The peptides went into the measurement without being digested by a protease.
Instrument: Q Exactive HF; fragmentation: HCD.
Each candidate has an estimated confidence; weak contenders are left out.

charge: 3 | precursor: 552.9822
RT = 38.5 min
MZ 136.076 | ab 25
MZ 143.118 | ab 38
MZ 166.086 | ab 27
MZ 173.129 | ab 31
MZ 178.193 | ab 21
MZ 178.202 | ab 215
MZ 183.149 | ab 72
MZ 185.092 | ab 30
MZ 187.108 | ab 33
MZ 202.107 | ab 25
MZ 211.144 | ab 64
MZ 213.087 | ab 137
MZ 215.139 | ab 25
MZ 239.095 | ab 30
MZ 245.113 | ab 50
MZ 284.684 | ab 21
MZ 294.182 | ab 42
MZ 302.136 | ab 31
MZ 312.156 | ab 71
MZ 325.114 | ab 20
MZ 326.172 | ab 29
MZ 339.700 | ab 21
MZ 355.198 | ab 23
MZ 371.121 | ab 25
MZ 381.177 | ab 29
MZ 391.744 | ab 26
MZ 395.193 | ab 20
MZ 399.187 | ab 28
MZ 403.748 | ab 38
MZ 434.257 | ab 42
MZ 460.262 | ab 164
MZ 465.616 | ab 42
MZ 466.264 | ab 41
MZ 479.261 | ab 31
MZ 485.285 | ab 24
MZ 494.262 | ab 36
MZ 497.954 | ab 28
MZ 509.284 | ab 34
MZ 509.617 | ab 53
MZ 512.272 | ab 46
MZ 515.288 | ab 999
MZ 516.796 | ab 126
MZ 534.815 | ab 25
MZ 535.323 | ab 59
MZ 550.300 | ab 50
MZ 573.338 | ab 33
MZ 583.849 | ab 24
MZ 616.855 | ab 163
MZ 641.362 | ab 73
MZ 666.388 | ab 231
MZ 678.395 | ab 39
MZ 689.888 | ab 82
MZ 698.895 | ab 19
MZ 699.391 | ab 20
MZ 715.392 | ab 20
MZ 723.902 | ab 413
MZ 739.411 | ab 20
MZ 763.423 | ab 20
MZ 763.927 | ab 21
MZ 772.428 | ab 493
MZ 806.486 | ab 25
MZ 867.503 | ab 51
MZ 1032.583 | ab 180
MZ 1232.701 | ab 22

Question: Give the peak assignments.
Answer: 166.086 = y1 | 183.149 = a2 | 185.092 = int(PD-CO) | 187.108 = int(VS) | 211.144 = b2 | 213.087 = int(PD) | 294.182 = y2 | 302.136 = int(DVS) | 312.156 = int(PDV) | 326.172 = b3 | 339.700 = y6++ | 355.198 = int(PEK) | 399.187 = int(PDVS) | 403.748 = y7++ | 479.261 = y4 | 494.262 = b5-H2O | 512.272 = b5 | 515.288 = y14+++ | 516.796 = y9++ | 550.300 = y5 | 573.338 = y10++ | 616.855 = y11++ | 666.388 = y12++ | 678.395 = y6 | 715.392 = y13-NH3++ | 723.902 = y13++ | 763.423 = y14-H2O++ | 763.927 = y14-H2O++ M+1 | 772.428 = y14++ | 806.486 = y7 | 1032.583 = y9 | 1232.701 = y11

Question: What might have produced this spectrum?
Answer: LPDVSLPEKKAGQKF - 99%